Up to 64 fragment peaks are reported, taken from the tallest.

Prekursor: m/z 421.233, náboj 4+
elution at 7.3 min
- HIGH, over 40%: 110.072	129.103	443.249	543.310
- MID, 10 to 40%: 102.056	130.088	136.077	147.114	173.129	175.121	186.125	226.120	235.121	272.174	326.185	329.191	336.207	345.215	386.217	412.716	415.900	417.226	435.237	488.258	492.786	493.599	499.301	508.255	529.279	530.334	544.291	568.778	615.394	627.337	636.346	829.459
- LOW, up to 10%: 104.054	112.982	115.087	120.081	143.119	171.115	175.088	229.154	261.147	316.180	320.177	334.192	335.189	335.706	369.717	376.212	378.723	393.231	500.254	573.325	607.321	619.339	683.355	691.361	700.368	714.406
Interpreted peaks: y1 at 175.121 | y2 at 272.174 | y4 at 529.279 | y7++ at 443.249 | y8++ at 492.786 | y9++ at 543.310 | y11++ at 636.346 | y12++ at 700.368 | b2 at 186.125 | y11-H2O++ at 627.337 | y12-H2O++ at 691.361 | b4-H2O at 393.231 | b5-NH3++ at 226.120 | E immonium at 102.056
Best match: GKPQGETVTRVEQPR
Probability: 99%
Formula: C70H120N24O24 | Calculated monoisotopic mass: 1680.8907 Da | Explained intensity: 31% | Bond coverage: 9 of 14 | From protein: NADH-quinone oxidoreductase subunit D (C3Y92_19015, A0A4P6HQX4) | Neutral mass: 1680.903 Da | Order not fixed by the main ion series: G1-K2, G5-E6, T9-V11, E12-Q13

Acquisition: Conditions of this sample: material: cells; genotype: wild type; treatment: electron donor: ethanol; dose: 20 mM; medium: sulfate basal medium with cobalt and vitamin B12; time: mid-exponential phase. Cleavage enzyme: trypsin. Note that the data were acquired on Orbitrap Exploris 480 with HCD fragmentation.